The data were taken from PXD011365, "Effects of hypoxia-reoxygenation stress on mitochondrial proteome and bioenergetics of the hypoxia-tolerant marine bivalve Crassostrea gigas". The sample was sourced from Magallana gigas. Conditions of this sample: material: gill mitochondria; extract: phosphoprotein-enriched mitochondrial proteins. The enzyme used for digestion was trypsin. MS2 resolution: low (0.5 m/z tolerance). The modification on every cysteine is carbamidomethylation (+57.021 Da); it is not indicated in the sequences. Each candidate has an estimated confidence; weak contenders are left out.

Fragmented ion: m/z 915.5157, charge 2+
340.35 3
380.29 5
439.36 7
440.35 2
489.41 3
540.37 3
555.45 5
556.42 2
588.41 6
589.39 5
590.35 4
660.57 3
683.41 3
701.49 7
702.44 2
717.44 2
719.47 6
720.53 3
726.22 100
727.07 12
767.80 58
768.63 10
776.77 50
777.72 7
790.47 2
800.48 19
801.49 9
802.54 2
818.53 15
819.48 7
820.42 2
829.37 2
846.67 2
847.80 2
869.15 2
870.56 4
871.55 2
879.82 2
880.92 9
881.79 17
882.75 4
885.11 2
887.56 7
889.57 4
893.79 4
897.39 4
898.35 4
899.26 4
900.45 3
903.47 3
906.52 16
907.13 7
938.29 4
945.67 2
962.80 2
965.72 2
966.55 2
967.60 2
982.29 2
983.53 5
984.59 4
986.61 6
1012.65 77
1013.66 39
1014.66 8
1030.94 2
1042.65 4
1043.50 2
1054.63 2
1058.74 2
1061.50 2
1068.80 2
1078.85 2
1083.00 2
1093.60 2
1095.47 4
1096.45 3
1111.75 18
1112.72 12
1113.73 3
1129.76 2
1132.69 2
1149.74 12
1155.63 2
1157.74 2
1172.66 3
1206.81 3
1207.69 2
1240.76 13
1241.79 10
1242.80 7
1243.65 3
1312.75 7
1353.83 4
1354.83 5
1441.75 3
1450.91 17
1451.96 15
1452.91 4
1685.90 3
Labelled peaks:
  380.29 b3
  489.41 y4
  588.41 y5
  590.35 b5
  683.41 y6-H2O
  701.49 y6
  702.44 y6 isotope
  719.47 b6
  720.53 b6 isotope
  726.22 y13(2+)
  767.80 y14-H2O(2+)
  776.77 y14(2+)
  790.47 a7
  800.48 b7-H2O
  801.49 b7-H2O isotope
  818.53 b7
  819.48 b7 isotope
  887.56 a8
  906.52 parent-H2O(2+)
  1012.65 y9
  1013.66 y9 isotope
  1111.75 y10
  1112.72 y10 isotope
  1129.76 b10
  1240.76 y11
  1241.79 y11 isotope
  1353.83 y12
  1450.91 y13
  1451.96 y13 isotope
First choice: MFTPIEVPTLIVWGVK - 99%
Elemental formula: C89H140N18O21S | Precursor mass error: +0.4 ppm | Share of listed intensity explained: 66% | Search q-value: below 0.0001 | Neutral mass: 1829.017 Da | Stretches of unproven order: M1-F2, P8-L10, W13-K16